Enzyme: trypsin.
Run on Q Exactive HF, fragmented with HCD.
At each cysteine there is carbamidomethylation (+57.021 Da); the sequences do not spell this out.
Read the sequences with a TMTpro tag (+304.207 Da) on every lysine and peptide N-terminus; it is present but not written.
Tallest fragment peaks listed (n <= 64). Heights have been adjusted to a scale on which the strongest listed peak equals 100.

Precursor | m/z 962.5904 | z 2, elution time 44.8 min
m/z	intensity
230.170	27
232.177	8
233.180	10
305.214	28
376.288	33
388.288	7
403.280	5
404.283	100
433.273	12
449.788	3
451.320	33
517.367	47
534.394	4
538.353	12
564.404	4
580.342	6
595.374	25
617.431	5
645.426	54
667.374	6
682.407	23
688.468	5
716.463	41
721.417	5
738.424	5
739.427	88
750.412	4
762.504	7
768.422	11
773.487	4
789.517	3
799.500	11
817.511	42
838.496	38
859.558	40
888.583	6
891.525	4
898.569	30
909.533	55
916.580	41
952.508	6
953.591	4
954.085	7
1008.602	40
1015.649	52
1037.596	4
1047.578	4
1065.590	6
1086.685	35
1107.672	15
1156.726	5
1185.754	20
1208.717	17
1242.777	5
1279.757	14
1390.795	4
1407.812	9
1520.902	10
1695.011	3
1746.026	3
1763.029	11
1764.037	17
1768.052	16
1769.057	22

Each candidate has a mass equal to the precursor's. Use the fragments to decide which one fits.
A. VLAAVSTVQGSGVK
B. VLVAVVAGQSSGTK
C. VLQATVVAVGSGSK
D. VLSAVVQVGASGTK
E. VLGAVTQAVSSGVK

C
Count the b and y ions that match: 5 for A, 5 for B, 23 for C, 5 for D and 7 for E.

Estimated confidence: confident
Fragment assignments: 451.320 (y1), 538.353 (y2), 595.374 (y3), 682.407 (y4), 739.427 (y5), 838.496 (y6), 909.533 (y7), 1008.602 (y8), 1107.672 (y9), 1208.717 (y10), 1279.757 (y11), 1407.812 (y12), 1520.902 (y13), 404.283 (b1), 517.367 (b2), 645.426 (b3), 716.463 (b4), 817.511 (b5), 916.580 (b6), 1015.649 (b7), 1086.685 (b8), 1185.754 (b9), 1242.777 (b10), 721.417 (y5-H2O), 891.525 (y7-H2O), 1390.795 (y12-NH3), 799.500 (b5-H2O), 898.569 (b6-H2O), 376.288 (a1), 617.431 (a3), 688.468 (a4), 789.517 (a5), 888.583 (a6), 953.591 (precursor-H2O++), 954.085 (precursor-NH3++), 305.214 (cleaved tag)